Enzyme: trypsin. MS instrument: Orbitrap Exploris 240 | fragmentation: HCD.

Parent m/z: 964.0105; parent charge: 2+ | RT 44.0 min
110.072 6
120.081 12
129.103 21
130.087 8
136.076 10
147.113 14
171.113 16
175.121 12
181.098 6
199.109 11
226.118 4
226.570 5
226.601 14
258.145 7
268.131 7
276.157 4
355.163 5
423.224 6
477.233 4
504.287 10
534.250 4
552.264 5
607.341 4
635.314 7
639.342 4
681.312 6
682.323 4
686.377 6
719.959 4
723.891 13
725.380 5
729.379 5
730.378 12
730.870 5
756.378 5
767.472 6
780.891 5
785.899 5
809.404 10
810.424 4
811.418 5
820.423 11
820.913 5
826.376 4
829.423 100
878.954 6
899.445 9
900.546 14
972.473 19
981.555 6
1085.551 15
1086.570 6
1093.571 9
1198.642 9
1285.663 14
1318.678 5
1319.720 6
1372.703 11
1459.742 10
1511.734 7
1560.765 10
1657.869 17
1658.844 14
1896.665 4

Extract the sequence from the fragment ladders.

The precursor is at m/z 964.0105, its charge is 2+, and its neutral mass is 1926.006 Da.

y ions: C-terminus first, starting mass water plus a proton (19.018):
y1 147.113: +128.095 = K
y2 276.157: +129.044 = E
y3 423.224: +147.067 = F
y4 552.264: +129.040 = E
y5 681.312: +129.048 = E
y6 809.404: +128.092 = K
y7 972.473: +163.069 = Y
y8 1085.551: +113.078 = L/I
y9 1198.642: +113.091 = L/I
y10 1285.663: +87.021 = S
y11 1372.703: +87.040 = S
y12 1459.742: +87.039 = S
Last y ion to whole peptide (MH+): 467.27 = an unresolved gap

The b-ion series, read from the N-terminus, with a start of 1.007 (one proton):
b2 171.113: +170.106 = a gap that fits A + V, or G + L/I (order open)
b(n) 729.379: +558.266 = an unresolved gap

From b 171.113, y 1459.742 and the neutral mass: 297.17 = an unresolved gap

From these steps alone: {170.106}{297.17}SSSLLYKEEFEK. L = Leu or Ile.

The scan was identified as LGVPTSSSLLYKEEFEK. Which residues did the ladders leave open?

LG weighs 170.106, for the gap of 170.106.
VPT weighs 297.169, for the gap of 297.17.
The whole peptide comes to 1925.999 Da, against 1926.006 measured.

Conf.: 0.99
Interpreted peaks: {"imm(F)": 120.081, "y1-H2O": 129.103, "y1-NH3": 130.087, "imm(Y)": 136.076, "y1": 147.113, "b2": 171.113, "internal PT-H2O": 181.098, "internal PT": 199.109, "y2-H2O": 258.145, "y2": 276.157, "y3": 423.224, "y4-H2O": 534.250, "y4": 552.264, "y5": 681.312, "b8": 729.379, "y12 2+": 730.378, "y13 2+": 780.891, "y6": 809.404, "y14-H2O 2+": 820.423, "y14-NH3 2+": 820.913, "y14 2+": 829.423, "y15 2+": 878.954, "y7": 972.473, "y8": 1085.551, "y9": 1198.642, "y10": 1285.663, "y11": 1372.703, "y12": 1459.742, "y13": 1560.765}